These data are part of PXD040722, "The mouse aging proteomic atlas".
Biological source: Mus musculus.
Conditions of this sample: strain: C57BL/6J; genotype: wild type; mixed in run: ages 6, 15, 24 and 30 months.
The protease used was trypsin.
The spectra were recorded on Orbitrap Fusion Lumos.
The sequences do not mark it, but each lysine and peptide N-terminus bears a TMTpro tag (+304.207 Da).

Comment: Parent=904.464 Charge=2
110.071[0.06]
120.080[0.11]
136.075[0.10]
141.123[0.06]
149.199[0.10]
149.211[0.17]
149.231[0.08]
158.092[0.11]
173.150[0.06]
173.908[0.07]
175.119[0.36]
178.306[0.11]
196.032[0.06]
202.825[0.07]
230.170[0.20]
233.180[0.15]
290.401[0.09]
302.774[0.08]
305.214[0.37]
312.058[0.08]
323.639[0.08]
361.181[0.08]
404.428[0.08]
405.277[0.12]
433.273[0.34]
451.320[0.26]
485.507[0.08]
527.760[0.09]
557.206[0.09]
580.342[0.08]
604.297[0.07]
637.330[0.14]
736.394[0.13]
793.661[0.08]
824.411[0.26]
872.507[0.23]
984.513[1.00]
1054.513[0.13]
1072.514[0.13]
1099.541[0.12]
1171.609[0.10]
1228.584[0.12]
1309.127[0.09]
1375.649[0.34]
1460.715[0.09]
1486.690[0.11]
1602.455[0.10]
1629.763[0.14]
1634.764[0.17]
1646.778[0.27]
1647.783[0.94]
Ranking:
  QFEDFTVYLGER (confident, 99%)
Calculated monoisotopic mass: 1806.9113 Da
Share of listed intensity explained: 46%
Cleavages seen: 8 of 11
Protein: Ceruloplasmin (Cp, Q61147)
Protein positions: 716-727
Neutral mass: 1806.913 Da
Identified fragments:
110.071[0.06] [n/a]
120.080[0.11] [immonium F]
136.075[0.10] [immonium Y]
141.123[0.06] [n/a]
149.199[0.10] [n/a]
149.211[0.17] [n/a]
149.231[0.08] [n/a]
158.092[0.11] [y1-NH3]
173.150[0.06] [n/a]
173.908[0.07] [n/a]
175.119[0.36] [y1]
178.306[0.11] [n/a]
196.032[0.06] [n/a]
202.825[0.07] [n/a]
230.170[0.20] [n/a]
233.180[0.15] [n/a]
290.401[0.09] [n/a]
302.774[0.08] [n/a]
305.214[0.37] [tag ion]
312.058[0.08] [n/a]
323.639[0.08] [n/a]
361.181[0.08] [y3]
404.428[0.08] [n/a]
405.277[0.12] [a1]
433.273[0.34] [b1]
451.320[0.26] [n/a]
485.507[0.08] [n/a]
527.760[0.09] [n/a]
557.206[0.09] [n/a]
580.342[0.08] [b2]
604.297[0.07] [n/a]
637.330[0.14] [y5]
736.394[0.13] [y6]
793.661[0.08] [n/a]
824.411[0.26] [b4]
872.507[0.23] [n/a]
984.513[1.00] [y8]
1054.513[0.13] [b6-H2O]
1072.514[0.13] [n/a]
1099.541[0.12] [y9]
1171.609[0.10] [n/a]
1228.584[0.12] [y10]
1309.127[0.09] [n/a]
1375.649[0.34] [y11]
1460.715[0.09] [n/a]
1486.690[0.11] [n/a]
1602.455[0.10] [n/a]
1629.763[0.14] [n/a]
1634.764[0.17] [n/a]
1646.778[0.27] [n/a]
1647.783[0.94] [n/a]